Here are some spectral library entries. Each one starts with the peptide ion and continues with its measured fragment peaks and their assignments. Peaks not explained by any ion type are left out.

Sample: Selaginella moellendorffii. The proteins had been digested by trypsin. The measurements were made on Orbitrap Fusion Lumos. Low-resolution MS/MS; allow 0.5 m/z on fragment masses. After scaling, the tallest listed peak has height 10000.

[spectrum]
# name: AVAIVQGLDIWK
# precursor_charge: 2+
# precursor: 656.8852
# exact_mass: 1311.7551
#,Peak m/z,height,Annotation
1,355.3,3154,b4
2,543.5,2463,y4-H2O
3,561.5,5701,y4
4,572.0,5131,y10^2
5,639.5,7154,b7
6,640.4,3594,b7 isotope
7,731.7,8422,y6
8,732.6,3183,y6 isotope
9,734.6,1998,b8-H2O
10,752.7,3965,b8
11,753.5,1548,b8 isotope
12,859.7,7154,y7
13,860.7,2574,y7 isotope
14,867.8,3591,b9
15,958.8,10000,y8
16,959.8,4002,y8 isotope
17,980.8,3783,b10
18,1142.9,2119,y10
19,1166.9,5152,b11
20,1167.8,1979,b11 isotope
Confidence: 99%

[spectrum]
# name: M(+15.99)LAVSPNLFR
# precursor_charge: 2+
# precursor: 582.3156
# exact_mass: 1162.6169
#,Peak m/z,height,Annotation
1,233.2,1177,a2
2,261.2,2129,b2
3,322.3,271,y2
4,332.2,2140,b3
5,403.4,398,a4
6,431.4,1744,b4
7,432.4,289,b4 isotope
8,500.4,179,b5-H2O
9,518.5,854,b5
10,519.4,204,b5 isotope
11,573.6,7402,precursor-H2O^2
12,646.6,1542,y5
13,647.5,495,y5 isotope
14,733.6,5869,y6
15,734.5,2223,y6 isotope
16,832.7,5938,y7
17,833.7,1949,y7 isotope
18,842.7,293,b8
19,885.6,358,y8-H2O
20,903.6,10000,y8
21,904.6,4280,y8 isotope
22,1016.8,201,y9
Confidence: 99%

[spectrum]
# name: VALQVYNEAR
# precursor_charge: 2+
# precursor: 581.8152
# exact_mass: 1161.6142
#,Peak m/z,height,Annotation
1,497.0,4504,y8^2
2,511.5,2014,b5
3,573.1,10000,precursor-H2O^2
4,652.5,4753,y5
5,653.4,2146,y5 isotope
6,751.6,3049,y6
7,752.5,962,y6 isotope
8,879.7,1801,y7
9,880.7,961,y7 isotope
Confidence: 99%

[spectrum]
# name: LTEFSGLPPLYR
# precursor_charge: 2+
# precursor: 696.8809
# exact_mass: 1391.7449
#,Peak m/z,height,Annotation
1,578.5,467,b5
2,617.4,747,b6-H2O
3,635.5,394,b6
4,645.5,10000,y5
5,646.5,2166,y5 isotope
6,688.2,3594,precursor-H2O^2
7,730.5,2542,b7-H2O
8,731.4,1063,b7-H2O isotope
9,748.6,4358,b7
10,749.7,948,b7 isotope
11,758.7,757,y6
12,815.7,1840,y7
13,816.7,662,y7 isotope
14,902.7,1381,y8
15,903.7,583,y8 isotope
Confidence: 99%